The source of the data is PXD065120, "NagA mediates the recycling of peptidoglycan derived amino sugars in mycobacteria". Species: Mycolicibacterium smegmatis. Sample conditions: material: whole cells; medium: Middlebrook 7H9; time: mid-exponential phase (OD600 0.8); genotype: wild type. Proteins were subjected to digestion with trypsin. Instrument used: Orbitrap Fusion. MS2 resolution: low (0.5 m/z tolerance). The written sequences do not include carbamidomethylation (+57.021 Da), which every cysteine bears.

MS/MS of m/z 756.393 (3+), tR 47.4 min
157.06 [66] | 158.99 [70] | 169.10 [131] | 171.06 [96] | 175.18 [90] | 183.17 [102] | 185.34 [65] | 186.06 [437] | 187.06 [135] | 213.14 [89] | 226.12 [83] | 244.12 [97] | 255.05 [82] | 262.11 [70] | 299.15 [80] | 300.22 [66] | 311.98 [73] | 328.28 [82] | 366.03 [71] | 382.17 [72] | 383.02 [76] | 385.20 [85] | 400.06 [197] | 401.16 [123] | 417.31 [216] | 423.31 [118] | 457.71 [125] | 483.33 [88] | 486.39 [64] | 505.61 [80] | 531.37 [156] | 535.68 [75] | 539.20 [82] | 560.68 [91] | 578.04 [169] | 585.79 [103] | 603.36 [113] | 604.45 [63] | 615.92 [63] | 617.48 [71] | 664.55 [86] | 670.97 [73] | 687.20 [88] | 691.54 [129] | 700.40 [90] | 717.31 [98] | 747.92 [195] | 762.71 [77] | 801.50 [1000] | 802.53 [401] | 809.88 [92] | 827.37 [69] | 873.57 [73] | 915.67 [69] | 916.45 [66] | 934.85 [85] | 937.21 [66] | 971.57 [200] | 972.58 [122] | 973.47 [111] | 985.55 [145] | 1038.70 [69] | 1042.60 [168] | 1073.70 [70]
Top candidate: LERACLVACGVTTGVGTAIYR
Est. probability: 0.90
PTMs: only the fixed ones
Theoretical neutral mass: 2266.1562 Da
Order not fixed by the main ion series: L1-R3, A4-C9, G10-T17, A18-Y20
Assigned peaks: 157.06 [y1-H2O], 175.18 [y1], 226.12 [y3++ or b2-NH3], 382.17 [b3-NH3], 873.57 [b17++], 934.85 [y18++], 1073.70 [b9]